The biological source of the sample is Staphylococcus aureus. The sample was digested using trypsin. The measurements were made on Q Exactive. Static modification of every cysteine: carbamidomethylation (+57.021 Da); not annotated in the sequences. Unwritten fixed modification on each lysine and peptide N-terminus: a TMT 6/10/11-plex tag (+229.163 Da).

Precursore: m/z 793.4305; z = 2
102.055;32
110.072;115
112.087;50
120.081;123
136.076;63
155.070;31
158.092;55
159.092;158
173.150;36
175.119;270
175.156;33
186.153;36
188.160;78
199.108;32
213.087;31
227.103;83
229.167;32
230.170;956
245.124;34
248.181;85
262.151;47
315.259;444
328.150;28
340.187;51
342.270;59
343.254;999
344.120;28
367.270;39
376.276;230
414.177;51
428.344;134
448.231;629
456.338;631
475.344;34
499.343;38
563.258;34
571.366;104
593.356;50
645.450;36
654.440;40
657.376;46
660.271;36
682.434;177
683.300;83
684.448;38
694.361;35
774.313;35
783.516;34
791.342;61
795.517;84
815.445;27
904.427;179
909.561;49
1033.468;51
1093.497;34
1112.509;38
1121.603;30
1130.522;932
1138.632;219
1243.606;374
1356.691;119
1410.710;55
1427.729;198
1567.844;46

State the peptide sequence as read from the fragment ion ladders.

The neutral mass calculated from the precursor m/z 793.4305 and charge 2+ is 1584.846 Da.

y series (read from the C-terminus; start 19.018, water plus a proton):
y1 175.119: +156.101 = R
y2 262.151: +87.032 = S
y3 448.231: +186.080 = W
y4 563.258: +115.027 = D
y6 791.342: +228.084 = a gap that fits M + P, or N + N (order open)
y7 904.427: +113.085 = L/I
y8 1033.468: +129.041 = E
y9 1130.522: +97.054 = P
y10 1243.606: +113.084 = L/I
MH+ exceeds the last y ion by 342.25, corresponding to L/I with the terminal +229.16

Start at 1.007 (a proton) and follow the b series from the N-terminus:
b1 343.254: +342.247 = L/I with the terminal +229.16
b2 456.338: +113.084 = L/I
b4 682.434: +226.096 = a gap that fits E + P (order open)
b5 795.517: +113.083 = L/I
b6 909.561: +114.044 = N
b8 1138.632: +229.071 = a gap that fits D + N (order open)
Spacing between the final b ion and MH+ minus water: 429.21 = a gap that this step does not resolve

The complement of y 563.258 lies 114.04 from b 909.561: N

The peptide assignment is LLPELNNDWSR, for which the calculated mass is 1584.846 Da. Telling L from I takes more than these masses.

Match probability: 99%
Ion assignments: 102.055 is imm. E, 112.087 is imm. R-NH3, 158.092 is y1-NH3, 159.092 is imm. W, 175.119 is y1, 199.108 is internal PE-CO, 227.103 is internal PE, 230.170 is cleaved tag, 245.124 is y2-NH3, 262.151 is y2, 315.259 is a1, 340.187 is internal LPE, 343.254 is b1, 344.120 is internal NND, 428.344 is a2, 448.231 is y3, 456.338 is b2, 563.258 is y4, 654.440 is a4, 660.271 is y5-NH3, 682.434 is b4, 683.300 is internal PELNND, 774.313 is y6-NH3, 791.342 is y6, 795.517 is b5, 904.427 is y7, 909.561 is b6, 1033.468 is y8, 1112.509 is y9-H2O, 1121.603 is b8-NH3, 1130.522 is y9, 1138.632 is b8, 1243.606 is y10